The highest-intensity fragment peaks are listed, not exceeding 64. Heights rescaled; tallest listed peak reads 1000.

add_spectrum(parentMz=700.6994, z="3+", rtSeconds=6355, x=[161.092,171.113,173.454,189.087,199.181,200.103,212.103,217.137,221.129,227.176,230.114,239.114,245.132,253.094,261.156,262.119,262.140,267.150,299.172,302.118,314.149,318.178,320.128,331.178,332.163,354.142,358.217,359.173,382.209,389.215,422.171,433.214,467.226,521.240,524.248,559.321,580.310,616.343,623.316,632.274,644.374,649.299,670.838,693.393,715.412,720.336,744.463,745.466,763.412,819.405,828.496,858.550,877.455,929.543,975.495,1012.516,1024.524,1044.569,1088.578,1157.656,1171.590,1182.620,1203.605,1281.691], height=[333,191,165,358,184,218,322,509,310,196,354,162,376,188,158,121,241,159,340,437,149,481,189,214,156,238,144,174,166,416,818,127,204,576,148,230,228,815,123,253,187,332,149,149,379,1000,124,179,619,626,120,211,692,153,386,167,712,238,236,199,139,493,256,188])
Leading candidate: TSMLLITHDLGVVAQVC(cam)DK (high)
PTMs: carbamidomethylation on C17; Formula: C90H154N24O29S2; Theoretical neutral mass: 2099.0755 Da; Mass error: +0.4 ppm; Bonds covered: 14 of 18; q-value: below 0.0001; Order taken from the database: T1-S2, L5-T7, D18-K19
Fragment annotation: 161.092 -> a2 | 189.087 -> b2 | 262.140 -> y2 | 299.172 -> internal VAQ | 302.118 -> b3-H2O | 320.128 -> b3 | 332.163 -> internal SML | 354.142 -> internal THD | 358.217 -> internal MLL | 422.171 -> y3 | 433.214 -> b4 | 467.226 -> internal ITHD | 521.240 -> y4 | 632.274 -> y5-NH3 | 649.299 -> y5 | 670.838 -> y12++ | 720.336 -> y6 | 819.405 -> y7 | 975.495 -> y9 | 1012.516 -> b9 | 1088.578 -> y10 | 1182.620 -> b11 | 1203.605 -> y11 | 1281.691 -> b12

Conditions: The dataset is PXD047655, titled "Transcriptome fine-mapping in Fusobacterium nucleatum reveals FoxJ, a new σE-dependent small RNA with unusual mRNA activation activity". The sample analysed here came from Fusobacterium nucleatum subsp. nucleatum ATCC 23726. Conditions of this sample: strain: ATCC 23726; material: cells; genome: NZ_CP028109.1. Enzymatic digestion was performed using trypsin. Instrument: Orbitrap Fusion, HCD.